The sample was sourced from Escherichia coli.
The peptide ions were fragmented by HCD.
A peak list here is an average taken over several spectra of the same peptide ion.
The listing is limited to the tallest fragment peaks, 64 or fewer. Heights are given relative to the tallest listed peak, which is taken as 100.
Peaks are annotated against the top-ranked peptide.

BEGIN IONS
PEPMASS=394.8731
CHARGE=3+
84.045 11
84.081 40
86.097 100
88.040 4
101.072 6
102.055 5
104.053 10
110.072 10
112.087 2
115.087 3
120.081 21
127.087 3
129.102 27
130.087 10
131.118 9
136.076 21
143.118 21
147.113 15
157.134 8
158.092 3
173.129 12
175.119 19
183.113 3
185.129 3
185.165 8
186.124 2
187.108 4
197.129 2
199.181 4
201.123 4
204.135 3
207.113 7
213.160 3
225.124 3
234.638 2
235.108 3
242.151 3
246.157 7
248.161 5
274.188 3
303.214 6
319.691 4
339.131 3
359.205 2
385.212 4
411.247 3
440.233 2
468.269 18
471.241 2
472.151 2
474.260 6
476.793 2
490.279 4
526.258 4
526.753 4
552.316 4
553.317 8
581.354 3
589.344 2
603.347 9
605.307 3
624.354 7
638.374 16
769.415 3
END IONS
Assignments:
84.045: immonium Q-17
86.097: immonium L/I
101.072: immonium Q
104.053: immonium M
110.072: immonium H
112.087: immonium R-17
158.092: y1-17
175.119: y1
225.124: b2-17
234.638: y4^2
242.151: b2
274.188: y2
319.691: y6^2
385.212: y7^2
411.247: y3
468.269: y4
526.753: y10-17^2
581.354: y5
638.374: y6
769.415: y7
Proposed peptide: LQGN[+0.9840]MGIGHVR, almost certain, 99%
Modifications: deamidation on N4
Elemental formula: C49H83N17O15S
Explained intensity: 41%